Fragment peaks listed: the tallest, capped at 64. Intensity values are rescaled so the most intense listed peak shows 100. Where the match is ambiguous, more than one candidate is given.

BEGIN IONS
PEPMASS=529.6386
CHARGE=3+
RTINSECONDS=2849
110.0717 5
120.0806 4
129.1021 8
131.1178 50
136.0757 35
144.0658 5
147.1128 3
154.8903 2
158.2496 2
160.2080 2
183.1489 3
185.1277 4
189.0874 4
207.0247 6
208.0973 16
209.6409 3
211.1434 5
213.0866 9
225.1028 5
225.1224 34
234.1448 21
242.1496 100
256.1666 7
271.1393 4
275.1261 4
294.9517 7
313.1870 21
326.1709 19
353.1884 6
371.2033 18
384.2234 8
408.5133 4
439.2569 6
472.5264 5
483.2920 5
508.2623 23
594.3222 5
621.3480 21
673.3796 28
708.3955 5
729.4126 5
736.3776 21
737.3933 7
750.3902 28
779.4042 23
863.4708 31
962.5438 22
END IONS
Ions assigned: 147.1128 -> y(1) | 234.1448 -> y(2) | 371.2033 -> y(3) | 508.2623 -> y(4) | 621.3480 -> y(5) | 750.3902 -> y(6) | 863.4708 -> y(7) | 962.5438 -> y(8) | 673.3796 -> y(12)^2+ | 242.1496 -> b(2) | 313.1870 -> b(3) | 384.2234 -> b(4) | 129.1021 -> y(1)-H2O | 225.1224 -> b(2)-NH3 | 185.1277 -> AL internal | 256.1666 -> AAL internal | 271.1393 -> QAA internal | 275.1261 -> HH internal | 110.0717 -> immonium H
Call: LQAALQVLELHHSK
Confidence: almost certain, 99%
Next best: none
Modifications: none | Molecular formula: C71H119N21O20 | Error: -0.0 ppm | Cleavages seen: 11 of 13 | Source protein: Vam6/Vps39-like protein (VPS39, Q96JC1) | Taxon: Homo sapiens | Order taken from the database: L1-Q2, L5-Q6

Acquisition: Biological source: Homo sapiens. MS2 fragmentation method: HCD.